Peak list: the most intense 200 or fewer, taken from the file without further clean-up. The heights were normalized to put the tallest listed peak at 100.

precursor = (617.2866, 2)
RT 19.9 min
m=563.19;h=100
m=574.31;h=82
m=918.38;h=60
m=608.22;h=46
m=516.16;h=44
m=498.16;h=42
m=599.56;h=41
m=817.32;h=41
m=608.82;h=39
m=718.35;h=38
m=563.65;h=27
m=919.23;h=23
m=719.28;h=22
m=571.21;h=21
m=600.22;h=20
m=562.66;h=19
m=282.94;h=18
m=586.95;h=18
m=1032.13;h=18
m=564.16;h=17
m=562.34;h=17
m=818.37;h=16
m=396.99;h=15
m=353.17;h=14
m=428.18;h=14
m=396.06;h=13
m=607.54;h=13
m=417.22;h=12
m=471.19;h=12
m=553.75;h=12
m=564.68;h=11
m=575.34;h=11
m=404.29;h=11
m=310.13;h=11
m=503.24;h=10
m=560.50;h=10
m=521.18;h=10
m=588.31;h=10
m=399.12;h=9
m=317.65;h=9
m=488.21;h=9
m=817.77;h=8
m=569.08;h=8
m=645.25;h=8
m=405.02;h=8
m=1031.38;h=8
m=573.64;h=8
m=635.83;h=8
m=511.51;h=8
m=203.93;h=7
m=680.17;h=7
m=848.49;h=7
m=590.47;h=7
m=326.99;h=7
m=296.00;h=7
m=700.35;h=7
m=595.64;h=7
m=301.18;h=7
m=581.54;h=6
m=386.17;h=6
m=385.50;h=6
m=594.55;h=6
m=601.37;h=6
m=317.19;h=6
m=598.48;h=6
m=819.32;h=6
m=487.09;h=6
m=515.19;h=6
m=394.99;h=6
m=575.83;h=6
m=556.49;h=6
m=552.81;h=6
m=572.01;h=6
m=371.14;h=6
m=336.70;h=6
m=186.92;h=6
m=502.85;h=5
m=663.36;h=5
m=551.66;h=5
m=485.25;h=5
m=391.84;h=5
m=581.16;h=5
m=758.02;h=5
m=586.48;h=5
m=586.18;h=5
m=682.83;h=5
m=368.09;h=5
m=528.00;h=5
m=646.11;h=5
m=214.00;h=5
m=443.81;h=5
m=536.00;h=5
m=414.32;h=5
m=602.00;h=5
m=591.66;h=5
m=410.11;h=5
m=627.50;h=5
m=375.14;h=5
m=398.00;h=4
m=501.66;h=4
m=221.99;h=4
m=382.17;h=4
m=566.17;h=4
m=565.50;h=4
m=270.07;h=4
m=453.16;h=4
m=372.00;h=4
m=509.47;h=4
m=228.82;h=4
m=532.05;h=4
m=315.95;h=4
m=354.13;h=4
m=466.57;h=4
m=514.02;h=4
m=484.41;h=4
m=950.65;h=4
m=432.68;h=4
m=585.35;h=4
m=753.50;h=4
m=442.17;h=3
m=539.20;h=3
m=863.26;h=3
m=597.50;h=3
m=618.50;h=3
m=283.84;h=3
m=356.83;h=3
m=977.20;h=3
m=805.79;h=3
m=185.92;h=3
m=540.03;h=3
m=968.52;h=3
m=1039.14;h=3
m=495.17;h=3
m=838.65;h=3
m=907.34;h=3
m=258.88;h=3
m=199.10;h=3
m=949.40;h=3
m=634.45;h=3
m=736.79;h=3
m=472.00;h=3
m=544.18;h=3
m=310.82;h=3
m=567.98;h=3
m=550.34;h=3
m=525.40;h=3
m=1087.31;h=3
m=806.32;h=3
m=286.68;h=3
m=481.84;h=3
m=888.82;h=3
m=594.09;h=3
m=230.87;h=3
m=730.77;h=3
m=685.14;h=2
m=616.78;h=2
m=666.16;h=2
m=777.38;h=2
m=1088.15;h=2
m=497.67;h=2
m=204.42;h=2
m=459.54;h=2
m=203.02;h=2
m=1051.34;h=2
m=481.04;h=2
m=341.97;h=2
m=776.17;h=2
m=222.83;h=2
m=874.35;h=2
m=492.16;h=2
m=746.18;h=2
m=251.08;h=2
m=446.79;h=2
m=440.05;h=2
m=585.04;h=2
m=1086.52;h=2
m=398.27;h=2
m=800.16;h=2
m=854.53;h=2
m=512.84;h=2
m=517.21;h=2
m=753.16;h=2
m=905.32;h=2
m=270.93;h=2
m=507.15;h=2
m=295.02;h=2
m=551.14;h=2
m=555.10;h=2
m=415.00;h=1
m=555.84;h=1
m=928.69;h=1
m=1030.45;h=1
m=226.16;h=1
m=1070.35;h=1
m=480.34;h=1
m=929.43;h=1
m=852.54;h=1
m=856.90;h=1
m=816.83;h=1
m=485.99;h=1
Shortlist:
1) SDITVM(ox)SSSYK (confident, 99%)
PTMs: oxidation on M6; Elemental formula: C51H84N12O21S; Monoisotopic mass: 1232.5595 Da; Precursor mass error: -0.7 ppm; Share of listed intensity explained: 25%; Bond coverage: 7 of 10; Protein match: PRIT domain-containing protein (A0AAU7BBB6); Neutral mass: 1232.559 Da; Order taken from the database: S1-D2
Fragment ions: b2 = 203.02 | y2 = 310.13 | b4-H2O = 399.12 | b4 = 417.22 | a5 = 488.21 | b5-H2O = 498.16 | b5 or y9++ = 516.16 | y5 = 571.21 | parent-H2O++ = 608.22 | b6-H2O = 645.25 | y6 = 718.35 | y6 isotope = 719.28 | y7 = 817.32 | y8 = 918.38 | y8 isotope = 919.23 | b10 = 1087.31 | b10 isotope = 1088.15

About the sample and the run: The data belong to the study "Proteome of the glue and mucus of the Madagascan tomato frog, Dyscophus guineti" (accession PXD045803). The sample was taken from Dyscophus guineti. Experimental condition: time: adult. Cleavage enzyme: trypsin. Instrument used: Q Exactive. Fragment masses are of low resolution, good to about 0.5 m/z.